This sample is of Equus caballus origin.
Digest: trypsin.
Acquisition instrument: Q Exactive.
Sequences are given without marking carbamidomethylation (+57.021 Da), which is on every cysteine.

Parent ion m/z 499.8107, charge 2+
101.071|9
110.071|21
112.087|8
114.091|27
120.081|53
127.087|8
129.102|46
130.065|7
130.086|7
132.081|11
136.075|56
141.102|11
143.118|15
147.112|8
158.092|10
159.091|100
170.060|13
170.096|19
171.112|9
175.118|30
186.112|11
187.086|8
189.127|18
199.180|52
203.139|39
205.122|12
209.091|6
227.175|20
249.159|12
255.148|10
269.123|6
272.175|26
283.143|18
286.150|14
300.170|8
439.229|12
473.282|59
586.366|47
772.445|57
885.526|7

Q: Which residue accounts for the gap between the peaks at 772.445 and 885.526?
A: Gap: 113.081 | Match: leucine or isoleucine (L/I) | Residue mass: 113.084

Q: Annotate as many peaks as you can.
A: immonium Q = 101.071; immonium R-NH3 = 112.087; internal IG-CO = 143.118; y1-NH3 = 158.092; immonium W = 159.091; internal IG = 171.112; y1 = 175.118; a2 = 199.180; b2 = 227.175; internal LW-CO = 272.175; y2-NH3 = 286.150; internal LW = 300.170; y4 = 473.282; y5 = 586.366; y6 = 772.445; y7 = 885.526

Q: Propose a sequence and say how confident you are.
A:
- LLWIGLQR - very high

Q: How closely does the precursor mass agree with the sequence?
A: The calculated m/z equals 499.8109; accordingly, the error equals -0.4 ppm.

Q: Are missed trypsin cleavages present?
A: None were missed.

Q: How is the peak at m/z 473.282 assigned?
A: Identity of m/z 473.282: y4 - the last 4 residues (GLQR), charge 1+.

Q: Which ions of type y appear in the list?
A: y1, y4, y5, y6 and y7.